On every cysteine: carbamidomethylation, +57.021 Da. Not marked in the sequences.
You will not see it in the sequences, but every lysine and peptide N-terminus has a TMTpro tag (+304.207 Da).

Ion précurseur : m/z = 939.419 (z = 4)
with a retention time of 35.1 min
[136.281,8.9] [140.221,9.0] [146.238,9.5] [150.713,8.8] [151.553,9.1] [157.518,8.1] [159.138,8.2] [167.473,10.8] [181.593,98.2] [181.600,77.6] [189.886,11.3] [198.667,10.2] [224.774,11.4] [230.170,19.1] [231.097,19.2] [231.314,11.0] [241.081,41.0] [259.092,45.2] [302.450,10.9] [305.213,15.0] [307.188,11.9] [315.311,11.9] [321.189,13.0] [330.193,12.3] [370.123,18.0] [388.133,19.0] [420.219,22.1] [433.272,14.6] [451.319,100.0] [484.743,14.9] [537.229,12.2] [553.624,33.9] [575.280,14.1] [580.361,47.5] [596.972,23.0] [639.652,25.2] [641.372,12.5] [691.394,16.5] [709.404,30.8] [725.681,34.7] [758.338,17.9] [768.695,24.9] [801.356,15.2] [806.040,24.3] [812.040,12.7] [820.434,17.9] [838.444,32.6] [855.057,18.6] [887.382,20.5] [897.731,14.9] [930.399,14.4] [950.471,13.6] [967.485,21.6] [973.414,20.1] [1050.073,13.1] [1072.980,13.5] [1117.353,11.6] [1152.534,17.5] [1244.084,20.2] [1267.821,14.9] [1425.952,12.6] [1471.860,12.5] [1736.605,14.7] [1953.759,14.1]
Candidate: QAHS[+79.9663]EEEKEEEEEEEEEQEEEK - 0.99
PTMs: phosphorylation on S4 | Formula: C133[13C]21H240N31[15N]6O68P | Share of listed intensity explained: 34% | Source protein: Histidine-rich calcium-binding protein (Hrc, Q9WVE4) | Protein's organism: Mus musculus | Residues whose order the peaks leave open: A2-H3, S4-E13
Peak annotations:
305.21 whole tag
321.19 b3++
370.12 internal EEE-H2O
388.13 internal EEE
420.22 b5-H3PO4++
433.27 b1+
451.32 y1+
484.74 b6-H3PO4++
580.36 y2+
641.37 b3+
691.39 y3-H2O+
709.40 y3+
758.34 b13+++
801.36 b14+++
820.43 y4-H2O+
838.44 y4+
887.38 b16+++
930.40 b17+++
1152.53 b14-H3PO4++

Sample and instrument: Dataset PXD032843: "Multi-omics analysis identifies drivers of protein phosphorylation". Derived from Mus musculus. The sample: strain: Collaborative Cross strains (mixed in multiplex); material: heart; treatment: fasted 6 hours; extract: Fe-NTA phosphopeptide enrichment; multiplexed samples: male and female mice of 58 Collaborative Cross strains plus pooled reference. Enzymatic digestion was performed using trypsin. Ion dissociation was performed by HCD.